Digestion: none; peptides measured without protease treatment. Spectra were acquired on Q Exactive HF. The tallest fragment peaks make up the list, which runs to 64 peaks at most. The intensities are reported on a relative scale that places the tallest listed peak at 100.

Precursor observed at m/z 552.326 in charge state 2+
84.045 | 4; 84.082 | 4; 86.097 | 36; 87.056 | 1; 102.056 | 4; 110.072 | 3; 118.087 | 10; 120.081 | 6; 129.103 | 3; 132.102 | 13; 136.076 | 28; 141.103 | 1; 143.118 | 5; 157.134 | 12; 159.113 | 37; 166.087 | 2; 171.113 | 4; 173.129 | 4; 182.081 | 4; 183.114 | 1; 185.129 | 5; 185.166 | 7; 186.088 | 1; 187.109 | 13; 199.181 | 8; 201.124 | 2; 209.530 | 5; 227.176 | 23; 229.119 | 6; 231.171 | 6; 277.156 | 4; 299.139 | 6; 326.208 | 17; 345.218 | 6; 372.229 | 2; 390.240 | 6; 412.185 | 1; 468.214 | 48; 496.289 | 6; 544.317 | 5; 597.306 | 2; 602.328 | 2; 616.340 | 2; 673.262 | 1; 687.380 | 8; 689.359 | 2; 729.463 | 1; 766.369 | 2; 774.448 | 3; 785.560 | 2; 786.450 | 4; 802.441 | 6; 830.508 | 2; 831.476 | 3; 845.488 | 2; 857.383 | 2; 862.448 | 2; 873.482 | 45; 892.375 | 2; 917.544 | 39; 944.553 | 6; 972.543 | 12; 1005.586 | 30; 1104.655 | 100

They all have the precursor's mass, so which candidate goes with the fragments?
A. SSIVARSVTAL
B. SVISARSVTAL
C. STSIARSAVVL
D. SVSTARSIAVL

Choice D (SVSTARSIAVL). The matched b and y ions number 2 for A, 4 for B, 5 for C and 11 for D.

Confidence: 99%
Fragment assignments: 132.10 [y1]; 231.17 [y2]; 729.46 [y7]; 830.51 [y8]; 917.54 [y9]; 187.11 [b2]; 602.33 [b6]; 689.36 [b7]; 802.44 [b8]; 873.48 [b9]; 972.54 [b10]; 159.11 [a2]; 774.45 [a8]; 845.49 [a9]; 944.55 [a10]; 86.10 [L/I immonium]